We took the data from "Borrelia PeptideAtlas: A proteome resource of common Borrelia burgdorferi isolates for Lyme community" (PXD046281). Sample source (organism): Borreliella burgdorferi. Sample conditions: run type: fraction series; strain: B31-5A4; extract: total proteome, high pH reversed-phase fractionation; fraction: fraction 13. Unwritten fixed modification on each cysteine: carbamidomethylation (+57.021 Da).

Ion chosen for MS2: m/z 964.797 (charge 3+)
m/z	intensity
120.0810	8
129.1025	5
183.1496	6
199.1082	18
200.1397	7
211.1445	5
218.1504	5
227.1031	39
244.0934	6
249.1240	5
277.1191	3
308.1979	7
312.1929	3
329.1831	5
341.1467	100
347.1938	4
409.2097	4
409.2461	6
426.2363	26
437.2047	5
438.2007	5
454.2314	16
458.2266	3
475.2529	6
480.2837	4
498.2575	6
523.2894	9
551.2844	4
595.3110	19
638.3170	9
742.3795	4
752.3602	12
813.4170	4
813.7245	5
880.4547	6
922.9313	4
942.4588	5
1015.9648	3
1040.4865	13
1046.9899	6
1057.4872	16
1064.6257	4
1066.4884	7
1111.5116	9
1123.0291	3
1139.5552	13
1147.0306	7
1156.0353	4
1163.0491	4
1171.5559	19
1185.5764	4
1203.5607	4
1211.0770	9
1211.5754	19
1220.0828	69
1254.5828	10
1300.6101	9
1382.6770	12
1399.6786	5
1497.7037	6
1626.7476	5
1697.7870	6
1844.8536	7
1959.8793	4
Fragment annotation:
| m/z | ion |
|---|---|
| 218.1504 | y2 |
| 347.1938 | y3 |
| 475.2529 | y4 |
| 638.3170 | y5 |
| 752.3602 | y6 |
| 880.4547 | y7 |
| 1040.4865 | y8 |
| 1139.5552 | y9 |
| 1254.5828 | y10 |
| 1382.6770 | y11 |
| 1497.7037 | y12 |
| 1626.7476 | y13 |
| 1697.7870 | y14 |
| 1844.8536 | y15 |
| 922.9313 | y15 2+ |
| 1959.8793 | y16 |
| 1015.9648 | y17 2+ |
| 1066.4884 | y18 2+ |
| 1123.0291 | y19 2+ |
| 1171.5559 | y20 2+ |
| 1220.0828 | y21 2+ |
| 227.1031 | b2 |
| 341.1467 | b3 |
| 454.2314 | b4 |
| 551.2844 | b5 |
| 129.1025 | y1-H2O |
| 200.1397 | y2-H2O |
| 329.1831 | y3-H2O |
| 458.2266 | y4-NH3 |
| 1057.4872 | y18-H2O 2+ |
| 1163.0491 | y20-NH3 2+ |
| 1211.0770 | y21-H2O 2+ |
| 1211.5754 | y21-NH3 2+ |
| 437.2047 | b4-NH3 |
| 199.1082 | a2 |
| 426.2363 | a4 |
| 523.2894 | a5 |
| 183.1496 | LP-CO internal |
| 211.1445 | LP internal |
| 244.0934 | EN internal |
| 308.1979 | LPP internal |
| 312.1929 | PLT internal |
| 409.2461 | PPLT internal |
| 480.2837 | PPLTA internal |
| 498.2575 | PLTAD internal |
| 595.3110 | PPLTAD internal |
| 120.0810 | immonium F |
Top hit: PENLPPLTADFAEDKDVCKNYQEAK
Chance of being right: 0.99
Mods: only the fixed ones | Share of listed intensity explained: 87% | Backbone bonds with an ion: 22 of 24 | Residues the ladder does not order: P1-E2, A24-K25